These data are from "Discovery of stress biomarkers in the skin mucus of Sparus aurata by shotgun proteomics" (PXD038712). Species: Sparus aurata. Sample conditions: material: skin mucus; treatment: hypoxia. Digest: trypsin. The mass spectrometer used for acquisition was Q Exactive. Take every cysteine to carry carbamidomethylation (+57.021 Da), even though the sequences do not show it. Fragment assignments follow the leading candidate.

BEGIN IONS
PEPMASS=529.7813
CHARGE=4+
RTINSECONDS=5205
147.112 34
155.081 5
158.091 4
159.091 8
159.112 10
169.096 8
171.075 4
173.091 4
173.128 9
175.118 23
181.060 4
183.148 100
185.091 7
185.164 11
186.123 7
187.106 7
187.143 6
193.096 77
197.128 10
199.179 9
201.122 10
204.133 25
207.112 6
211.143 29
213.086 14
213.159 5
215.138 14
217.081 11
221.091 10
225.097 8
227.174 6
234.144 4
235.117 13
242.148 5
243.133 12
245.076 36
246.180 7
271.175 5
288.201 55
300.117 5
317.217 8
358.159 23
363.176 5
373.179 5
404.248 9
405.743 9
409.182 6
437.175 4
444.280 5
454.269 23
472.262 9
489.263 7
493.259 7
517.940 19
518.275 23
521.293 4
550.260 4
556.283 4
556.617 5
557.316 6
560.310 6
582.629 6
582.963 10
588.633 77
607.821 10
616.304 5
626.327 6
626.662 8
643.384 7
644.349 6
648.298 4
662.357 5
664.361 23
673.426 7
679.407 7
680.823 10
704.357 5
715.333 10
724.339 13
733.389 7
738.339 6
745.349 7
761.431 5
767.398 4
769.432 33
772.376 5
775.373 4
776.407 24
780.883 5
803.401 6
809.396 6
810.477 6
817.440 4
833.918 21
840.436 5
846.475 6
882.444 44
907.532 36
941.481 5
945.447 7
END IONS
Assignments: 147.112 is y1 | 204.133 is y2 | 317.217 is y3 | 159.112 is y3++ | 404.248 is y4 | 945.447 is y9 | 607.821 is y11++ | 664.361 is y12++ | 776.407 is y14++ | 517.940 is y14+++ | 833.918 is y15++ | 556.283 is y15+++ | 882.444 is y16++ | 588.633 is y16+++ | 626.327 is y17+++ | 186.123 is y2-H2O | 187.106 is y2-NH3 | 767.398 is y14-H2O++ | 300.117 is int(PDS) | 437.175 is int(PDSH) | 550.260 is int(PDSHL) | 518.275 is y14+++ 13C | 556.617 is y15+++ 13C | 626.662 is y17+++ 13C
Proposed peptide: AAPLPDSHLLRGPEEESLGK (0.99)
Mods: none | Molecular formula: C92H150N26O31 | Bonds covered: 11 of 19 | Organism: Sparus aurata | Observed mass: 2115.096 Da